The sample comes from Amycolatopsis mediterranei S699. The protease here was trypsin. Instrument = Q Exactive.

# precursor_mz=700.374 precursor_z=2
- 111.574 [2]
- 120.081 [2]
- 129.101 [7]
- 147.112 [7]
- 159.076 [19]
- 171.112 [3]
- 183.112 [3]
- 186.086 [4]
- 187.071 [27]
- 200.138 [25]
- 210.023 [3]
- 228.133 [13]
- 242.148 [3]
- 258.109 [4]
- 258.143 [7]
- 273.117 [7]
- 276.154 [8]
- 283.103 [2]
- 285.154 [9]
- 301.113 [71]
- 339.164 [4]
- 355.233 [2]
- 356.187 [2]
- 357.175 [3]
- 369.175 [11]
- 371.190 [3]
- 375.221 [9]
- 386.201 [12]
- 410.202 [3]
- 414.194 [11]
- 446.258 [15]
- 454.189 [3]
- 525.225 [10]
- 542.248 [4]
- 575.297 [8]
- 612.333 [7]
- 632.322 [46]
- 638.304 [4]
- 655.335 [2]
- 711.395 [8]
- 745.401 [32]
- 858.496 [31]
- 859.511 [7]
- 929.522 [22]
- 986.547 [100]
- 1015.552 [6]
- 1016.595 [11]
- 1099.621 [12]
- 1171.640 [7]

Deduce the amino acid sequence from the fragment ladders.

Since the precursor at m/z 700.374 has charge 2+, its neutral mass is 1398.733 Da.

y-ion series, C-terminus onward, starting at 19.018 (water plus a proton):
y1 147.112: +128.094 = K
y2 276.154: +129.042 = E
y3 375.221: +99.067 = V
y4 446.258: +71.037 = A
y5 575.297: +129.039 = E
y6 632.322: +57.025 = G
y7 745.401: +113.079 = L/I
y8 858.496: +113.095 = L/I
y9 929.522: +71.026 = A
y10 986.547: +57.025 = G
y11 1099.621: +113.074 = L/I
Gap between the last y ion and the whole peptide (MH+): 300.12 = a gap consistent with H + Y, or N + W

Series: b; read from: N-terminus; start: a proton (1.007):
b? 187.071: +186.064 = a gap consistent with W, or A + D, or E + G
b? 301.113: +114.042 = N
b? 414.194: +113.081 = L/I
b? 542.248: +128.054 = a gap consistent with Q, or A + G
b? 655.335: +113.087 = L/I

Sequence with mass gaps: <186.064>NLGALLGEAVEK. I and L are not distinguished.

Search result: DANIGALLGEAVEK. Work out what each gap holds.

DA weighs 186.064, for the gap of 186.064.
The whole peptide comes to 1398.735 Da, against 1398.733 measured.

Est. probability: 0.99
Fragment annotation: {"y1": 147.112, "y2": 276.154, "y3": 375.221, "y4": 446.258, "y5": 575.297, "y6": 632.322, "y7": 745.401, "y8": 858.496, "y9": 929.522, "y10": 986.547, "y11": 1099.621, "b2": 187.071, "b3": 301.113, "b4": 414.194, "b6": 542.248, "b7": 655.335, "y1-H2O": 129.101, "y2-H2O": 258.143, "b3-H2O": 283.103, "b5-NH3": 454.189, "b6-NH3": 525.225, "b7-NH3": 638.304, "a2": 159.076, "a3": 273.117, "a4": 386.201, "internal IG": 171.112, "internal AN": 186.086, "internal NI-CO": 200.138, "internal NI": 228.133, "internal IGA": 242.148, "internal GEA": 258.109, "internal NIG": 285.154, "internal IGAL": 355.233, "internal GEAV": 357.175, "internal LGEA": 371.190}